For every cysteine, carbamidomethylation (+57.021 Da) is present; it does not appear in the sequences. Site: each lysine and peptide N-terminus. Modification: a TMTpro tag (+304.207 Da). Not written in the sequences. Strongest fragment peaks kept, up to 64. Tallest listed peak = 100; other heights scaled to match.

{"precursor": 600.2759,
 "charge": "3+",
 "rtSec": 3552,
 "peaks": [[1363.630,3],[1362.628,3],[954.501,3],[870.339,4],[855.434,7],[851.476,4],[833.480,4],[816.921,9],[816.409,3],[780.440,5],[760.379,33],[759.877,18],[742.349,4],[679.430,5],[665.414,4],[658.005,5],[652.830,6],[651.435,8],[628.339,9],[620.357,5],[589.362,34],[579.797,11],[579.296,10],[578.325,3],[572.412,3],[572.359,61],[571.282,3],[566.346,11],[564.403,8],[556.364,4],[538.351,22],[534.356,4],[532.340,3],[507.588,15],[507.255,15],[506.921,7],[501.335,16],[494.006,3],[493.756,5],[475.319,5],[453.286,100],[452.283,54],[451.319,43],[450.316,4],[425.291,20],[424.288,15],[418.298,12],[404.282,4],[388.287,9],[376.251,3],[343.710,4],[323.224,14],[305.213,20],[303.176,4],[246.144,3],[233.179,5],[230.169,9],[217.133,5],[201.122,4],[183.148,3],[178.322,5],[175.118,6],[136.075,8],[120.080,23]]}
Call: GFCFLCYEDQR (confidence 50%)
Observed mass: 1797.806 Da
Assignments:
| m/z | ion |
|---|---|
| 120.080 | F immonium |
| 136.075 | Y immonium |
| 175.118 | y(1) |
| 303.176 | y(2) |
| 305.213 | intact tag |
| 816.409 | b(4) |
| 870.339 | y(6) |
| 1363.630 | b(8)-H2O |

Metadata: Sample: Homo sapiens. Sample conditions: strain: SK-N-BE(2)C; material: cells; medium: DMEM with 10% fetal bovine serum; mixed conditions: Regorafenib vs DMSO vehicle, DHODH shRNA knockdown vs LacZ control; fraction: fraction 7. The protease used was trypsin. MS2 spectra: HCD, acquired on Orbitrap Fusion Lumos.